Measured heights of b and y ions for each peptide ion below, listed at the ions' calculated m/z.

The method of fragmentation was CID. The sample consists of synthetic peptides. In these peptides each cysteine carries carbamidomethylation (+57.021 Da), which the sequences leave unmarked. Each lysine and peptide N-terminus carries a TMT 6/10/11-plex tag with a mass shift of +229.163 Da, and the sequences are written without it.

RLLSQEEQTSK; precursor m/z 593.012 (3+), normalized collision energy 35
232.158	10 <y(2)^2>
250.181	10 <b(2)^2>
306.723	30 <b(3)^2>
346.711	10 <y(4)^2>
350.239	60 <b(4)^2>
376.276	270 <y(1)>
386.271	40 <b(1)>
411.232	10 <y(5)^2>
414.269	130 <b(5)^2>
463.308	660 <y(2)>
475.753	10 <y(6)^2>
478.790	640 <b(6)^2>
499.355	20 <b(2)>
539.783	30 <y(7)^2>
543.311	1000 <b(7)^2>
564.355	680 <y(3)>
583.299	120 <y(8)^2>
607.341	640 <b(8)^2>
612.439	50 <b(3)>
639.841	10 <y(9)^2>
657.864	340 <b(9)^2>
692.414	430 <y(4)>
699.471	20 <b(4)>
701.380	130 <b(10)^2>
821.457	180 <y(5)>
827.530	50 <b(5)>
950.499	40 <y(6)>
956.573	80 <b(6)>
1085.615	70 <b(7)>
1165.590	20 <y(8)>
1213.674	20 <b(8)>

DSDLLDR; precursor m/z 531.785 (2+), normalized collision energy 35
175.119	220 <y(1)>
290.146	20 <y(2)>
345.197	130 <b(1)>
403.230	20 <y(3)>
432.229	40 <b(2)>
516.314	890 <y(4)>
547.256	1000 <b(3)>
631.341	20 <y(5)>
660.340	240 <b(4)>
718.373	170 <y(6)>
773.424	220 <b(5)>
888.451	840 <b(6)>

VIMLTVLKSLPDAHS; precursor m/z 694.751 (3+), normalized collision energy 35
243.109	30 <y(2)>
314.146	70 <y(3)>
329.239	30 <b(1)>
442.323	30 <b(2)>
526.226	200 <y(5)>
542.303	10 <y(8)^2>
573.363	40 <b(3)>
598.845	20 <y(9)^2>
639.310	50 <y(6)>
648.380	20 <y(10)^2>
678.956	160 <b(8)^2>
686.447	20 <b(4)>
722.472	220 <b(9)^2>
726.342	50 <y(7)>
755.446	20 <y(12)^2>
779.014	910 <b(10)^2>
787.495	40 <b(5)>
877.508	30 <y(14)^2>
885.054	1000 <b(12)^2>
886.563	260 <b(6)>
920.573	530 <b(13)^2>
999.647	30 <b(7)>
1083.600	20 <y(8)>
1196.684	10 <y(9)>

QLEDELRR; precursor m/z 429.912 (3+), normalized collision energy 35
175.119	190 <y(1)>
222.656	570 <y(3)^2>
287.177	1000 <y(4)^2>
331.220	20 <y(2)>
344.690	550 <y(5)^2>
358.229	150 <b(1)>
409.212	30 <y(6)^2>
444.304	20 <y(3)>
465.754	30 <y(7)^2>
471.313	170 <b(2)>
557.309	360 <b(7)^2>
573.347	20 <y(4)>
600.355	300 <b(3)>
688.374	20 <y(5)>
715.382	570 <b(4)>
844.425	180 <b(5)>
957.509	20 <b(6)>

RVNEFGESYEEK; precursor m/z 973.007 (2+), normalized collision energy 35
376.276	480 <y(1)>
386.271	110 <b(1)>
485.340	40 <b(2)>
505.318	480 <y(2)>
507.253	20 <y(6)^2>
531.282	10 <b(7)^2>
599.383	180 <b(3)>
609.298	10 <y(8)^2>
634.361	180 <y(3)>
656.330	30 <b(9)^2>
673.819	10 <y(9)^2>
720.852	80 <b(10)^2>
728.425	540 <b(4)>
780.375	10 <y(11)^2>
785.373	130 <b(11)^2>
797.424	190 <y(4)>
875.494	120 <b(5)>
884.456	960 <y(5)>
932.515	210 <b(6)>
1013.499	80 <y(6)>
1061.558	910 <b(7)>
1070.520	260 <y(7)>
1148.590	90 <b(8)>
1217.589	1000 <y(8)>
1311.653	140 <b(9)>
1346.631	100 <y(9)>
1440.696	630 <b(10)>
1460.674	160 <y(10)>
1559.743	300 <y(11)>
1569.738	700 <b(11)>

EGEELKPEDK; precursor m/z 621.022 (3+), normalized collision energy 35
359.213	120 <b(1)>
376.276	510 <y(1)>
416.234	20 <b(2)>
491.303	130 <y(2)>
537.832	130 <y(5)^2>
545.277	150 <b(3)>
572.834	790 <b(6)^2>
594.374	220 <y(6)^2>
658.895	150 <y(7)^2>
674.319	210 <b(4)>
685.882	200 <b(8)^2>
717.398	720 <y(4)>
723.416	30 <y(8)^2>
743.396	1000 <b(9)^2>
751.927	400 <y(9)^2>
787.404	110 <b(5)>
1074.656	10 <y(5)>
1144.661	40 <b(6)>

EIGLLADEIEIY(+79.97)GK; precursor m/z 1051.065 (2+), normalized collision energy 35
359.213	180 <b(1)>
376.276	300 <y(1)>
433.297	130 <y(2)>
472.297	170 <b(2)>
529.318	270 <b(3)>
638.307	20 <y(8)^2>
642.402	350 <b(4)>
673.826	40 <y(9)^2>
676.327	220 <y(3)>
730.368	40 <y(10)^2>
755.486	470 <b(5)>
789.411	320 <y(4)>
815.421	30 <y(12)^2>
826.524	250 <b(6)>
871.963	60 <y(13)^2>
918.453	70 <y(5)>
941.551	1000 <b(7)>
1031.538	340 <y(6)>
1070.593	280 <b(8)>
1160.580	180 <y(7)>
1183.677	250 <b(9)>
1275.607	320 <y(8)>
1312.720	280 <b(10)>
1346.644	340 <y(9)>
1425.804	240 <b(11)>
1459.728	210 <y(10)>
1572.812	80 <y(11)>
1629.834	180 <y(12)>
1668.833	80 <b(12)>
1725.855	100 <b(13)>
1742.918	110 <y(13)>

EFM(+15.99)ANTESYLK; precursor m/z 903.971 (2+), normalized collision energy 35
359.213	470 <b(1)>
376.276	860 <y(1)>
485.276	10 <y(6)^2>
489.360	430 <y(2)>
506.281	360 <b(2)>
577.816	30 <y(8)^2>
652.423	290 <y(3)>
653.317	290 <b(3)>
724.354	240 <b(4)>
739.455	1000 <y(4)>
838.397	210 <b(5)>
868.498	280 <y(5)>
939.444	180 <b(6)>
969.545	390 <y(6)>
1068.487	480 <b(7)>
1083.588	500 <y(7)>
1154.625	490 <y(8)>
1155.519	320 <b(8)>
1301.661	210 <y(9)>
1318.582	200 <b(9)>
1431.666	490 <b(10)>
1448.729	310 <y(10)>

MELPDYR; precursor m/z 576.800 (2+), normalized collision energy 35
175.119	20 <y(1)>
338.182	1000 <y(2)>
361.211	20 <b(1)>
490.253	80 <b(2)>
550.262	10 <y(4)>
603.337	90 <b(3)>
663.346	30 <y(5)>
815.417	990 <b(5)>
978.480	10 <b(6)>

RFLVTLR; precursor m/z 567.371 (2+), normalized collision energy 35
175.119	436 <y(1)>
288.203	113 <y(2)>
301.205	16 <y(5)^2>
373.250	48 <b(4)^2>
374.739	16 <y(6)^2>
386.271	339 <b(1)>
389.251	81 <y(3)>
423.774	258 <b(5)^2>
480.316	532 <b(6)^2>
488.319	581 <y(4)>
533.340	32 <b(2)>
601.403	145 <y(5)>
646.424	242 <b(3)>
745.492	161 <b(4)>
748.472	807 <y(6)>
846.540	194 <b(5)>
959.624	1000 <b(6)>

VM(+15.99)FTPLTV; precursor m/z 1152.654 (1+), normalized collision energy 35
329.239	30 <b(1)>
429.271	50 <y(4)>
476.274	90 <b(2)>
530.318	10 <y(5)>
623.342	160 <b(3)>
724.390	1000 <b(4)>
824.422	20 <y(7)>
934.527	350 <b(6)>
1035.575	460 <b(7)>

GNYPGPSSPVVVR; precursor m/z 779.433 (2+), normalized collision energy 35
274.187	10 <y(2)>
287.192	30 <b(1)>
373.256	70 <y(3)>
401.235	200 <b(2)>
497.788	10 <y(10)^2>
564.298	530 <b(3)>
569.377	60 <y(5)>
579.319	20 <y(11)^2>
656.409	30 <y(6)>
661.351	20 <b(4)>
718.372	110 <b(5)>
743.441	10 <y(7)>
840.494	90 <y(8)>
897.515	80 <y(9)>
902.457	40 <b(7)>
989.489	130 <b(8)>
994.568	1000 <y(10)>
1157.631	110 <y(11)>
1185.610	80 <b(10)>
1271.674	40 <y(12)>
1284.679	80 <b(11)>
1383.747	130 <b(12)>

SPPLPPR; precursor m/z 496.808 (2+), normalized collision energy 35
175.119	260 <y(1)>
272.172	40 <y(2)>
290.184	50 <y(5)^2>
317.202	620 <b(1)>
338.711	120 <y(6)^2>
369.224	170 <y(3)>
414.255	40 <b(2)>
482.309	270 <y(4)>
511.308	20 <b(3)>
579.361	130 <y(5)>
624.392	760 <b(4)>
676.414	1000 <y(6)>
721.445	40 <b(5)>
818.497	180 <b(6)>